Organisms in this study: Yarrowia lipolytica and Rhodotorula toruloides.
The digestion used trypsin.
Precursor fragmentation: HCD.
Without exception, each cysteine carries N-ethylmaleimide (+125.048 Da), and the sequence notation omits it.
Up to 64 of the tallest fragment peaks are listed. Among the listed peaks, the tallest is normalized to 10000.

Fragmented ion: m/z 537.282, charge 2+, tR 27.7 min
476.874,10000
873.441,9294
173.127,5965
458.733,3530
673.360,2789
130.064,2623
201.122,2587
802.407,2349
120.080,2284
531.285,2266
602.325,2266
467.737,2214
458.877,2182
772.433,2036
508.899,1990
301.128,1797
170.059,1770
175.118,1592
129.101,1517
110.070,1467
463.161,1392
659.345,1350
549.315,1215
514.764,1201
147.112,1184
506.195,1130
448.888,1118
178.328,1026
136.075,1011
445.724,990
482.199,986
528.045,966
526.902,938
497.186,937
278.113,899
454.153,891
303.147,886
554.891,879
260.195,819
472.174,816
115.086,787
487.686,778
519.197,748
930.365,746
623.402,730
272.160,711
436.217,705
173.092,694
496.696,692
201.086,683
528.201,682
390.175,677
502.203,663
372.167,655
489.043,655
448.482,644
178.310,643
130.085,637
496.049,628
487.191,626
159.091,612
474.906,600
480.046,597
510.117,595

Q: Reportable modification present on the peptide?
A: No modification to report.

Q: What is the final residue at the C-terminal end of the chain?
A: Arginine, written R.

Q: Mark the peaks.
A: 175.118 y1 +R, 531.285 y5, 602.325 y6 +A, 673.360 y7 +A, 802.407 y8 +E, 873.441 y9 +A, 201.122 b2 +TV, 272.160 b3 +A, 173.127 a2

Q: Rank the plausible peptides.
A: TVAEAAGEAVR
Estimated confidence: 0.99

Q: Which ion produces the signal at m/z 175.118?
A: m/z 175.118 is assigned as y1, that is, the last residue (R), charge 1+.